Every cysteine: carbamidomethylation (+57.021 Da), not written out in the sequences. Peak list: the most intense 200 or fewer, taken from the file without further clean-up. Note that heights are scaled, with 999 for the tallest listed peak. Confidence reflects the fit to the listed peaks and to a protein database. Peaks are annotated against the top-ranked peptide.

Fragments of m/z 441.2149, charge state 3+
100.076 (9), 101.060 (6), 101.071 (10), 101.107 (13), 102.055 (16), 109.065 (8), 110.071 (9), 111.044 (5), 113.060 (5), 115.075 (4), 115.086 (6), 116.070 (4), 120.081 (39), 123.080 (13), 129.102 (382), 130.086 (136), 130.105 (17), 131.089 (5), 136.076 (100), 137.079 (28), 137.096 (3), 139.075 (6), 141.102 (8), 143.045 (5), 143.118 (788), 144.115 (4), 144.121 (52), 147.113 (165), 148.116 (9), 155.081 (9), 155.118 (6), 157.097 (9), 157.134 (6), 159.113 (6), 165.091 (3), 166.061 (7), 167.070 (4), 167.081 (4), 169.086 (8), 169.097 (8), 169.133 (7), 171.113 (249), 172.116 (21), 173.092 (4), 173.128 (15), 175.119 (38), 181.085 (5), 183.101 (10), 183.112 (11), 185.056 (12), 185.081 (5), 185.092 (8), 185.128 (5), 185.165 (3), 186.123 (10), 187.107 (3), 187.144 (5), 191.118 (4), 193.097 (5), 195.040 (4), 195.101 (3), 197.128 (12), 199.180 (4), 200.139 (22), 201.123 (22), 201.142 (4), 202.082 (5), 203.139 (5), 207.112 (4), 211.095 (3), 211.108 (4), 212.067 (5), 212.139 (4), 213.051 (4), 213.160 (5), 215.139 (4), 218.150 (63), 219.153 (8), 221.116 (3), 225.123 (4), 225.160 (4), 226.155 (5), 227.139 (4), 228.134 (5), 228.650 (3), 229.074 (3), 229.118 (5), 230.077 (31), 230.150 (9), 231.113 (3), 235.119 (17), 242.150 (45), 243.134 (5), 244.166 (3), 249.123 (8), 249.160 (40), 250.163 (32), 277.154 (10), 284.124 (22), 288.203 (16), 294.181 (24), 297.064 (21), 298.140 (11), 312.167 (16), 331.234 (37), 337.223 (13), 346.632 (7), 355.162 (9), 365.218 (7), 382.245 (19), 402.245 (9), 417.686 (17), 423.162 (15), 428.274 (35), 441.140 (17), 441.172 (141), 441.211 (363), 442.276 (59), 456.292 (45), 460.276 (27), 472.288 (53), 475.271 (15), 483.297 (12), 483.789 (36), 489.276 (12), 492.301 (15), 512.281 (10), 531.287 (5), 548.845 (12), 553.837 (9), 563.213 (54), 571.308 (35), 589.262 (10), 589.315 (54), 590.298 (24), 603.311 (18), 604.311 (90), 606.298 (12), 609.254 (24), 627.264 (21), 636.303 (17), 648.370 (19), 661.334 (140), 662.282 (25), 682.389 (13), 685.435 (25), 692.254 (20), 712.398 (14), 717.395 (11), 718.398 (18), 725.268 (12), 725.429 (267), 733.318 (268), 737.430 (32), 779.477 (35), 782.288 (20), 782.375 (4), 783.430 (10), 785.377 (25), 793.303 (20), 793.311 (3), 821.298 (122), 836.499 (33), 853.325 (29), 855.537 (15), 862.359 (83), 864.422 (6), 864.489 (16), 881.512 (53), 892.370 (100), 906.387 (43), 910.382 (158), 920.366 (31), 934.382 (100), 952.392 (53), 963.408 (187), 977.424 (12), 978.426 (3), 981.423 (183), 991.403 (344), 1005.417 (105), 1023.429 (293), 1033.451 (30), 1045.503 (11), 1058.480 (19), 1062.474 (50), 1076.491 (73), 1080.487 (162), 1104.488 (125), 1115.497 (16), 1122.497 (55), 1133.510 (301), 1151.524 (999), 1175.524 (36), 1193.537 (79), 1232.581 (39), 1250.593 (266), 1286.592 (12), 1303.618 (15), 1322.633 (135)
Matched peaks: 101.071 [imm. Q], 101.107 [imm. K], 102.055 [imm. E], 129.102 [y1-H2O], 130.086 [y1-NH3], 130.105 [y1-H2O iso1], 131.089 [y1-NH3 iso1], 143.118 [a1], 144.121 [a1 iso1], 147.113 [y1], 148.116 [y1 iso1], 171.113 [b1], 172.116 [b1 iso1], 200.139 [y2-H2O], 201.123 [y2-NH3], 201.142 [y2-H2O iso1], 218.150 [y2], 219.153 [y2 iso1], 225.123 [b2-NH3], 242.150 [b2], 337.223 [b3-H2O], 483.297 [b4], 1062.474 [y9-H2O], 1076.491 [a9], 1080.487 [y9], 1104.488 [b9], 1133.510 [y10-H2O], 1151.524 [y10], 1175.524 [b10]
Potential peptides:
* (ac)-KAIQEM(ox)SEEAK, 0.85
* something else, 0.15
Modified residues: acetylation on the N-terminus and oxidation on M6
Elemental formula: C54H92N14O22S
Explained intensity: 40%
Cleavages seen: 5 of 10
Measured neutral mass: 1320.623 Da

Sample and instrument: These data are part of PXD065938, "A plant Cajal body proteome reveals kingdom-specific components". Material from Nicotiana benthamiana was analysed. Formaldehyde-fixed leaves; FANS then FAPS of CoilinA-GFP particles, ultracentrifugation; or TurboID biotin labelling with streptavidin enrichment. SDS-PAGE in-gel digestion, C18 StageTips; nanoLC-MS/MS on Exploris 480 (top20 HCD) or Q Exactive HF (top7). The protein sample was treated with trypsin for digestion. The software merged each recognised isotope cluster into one peak at charge 1.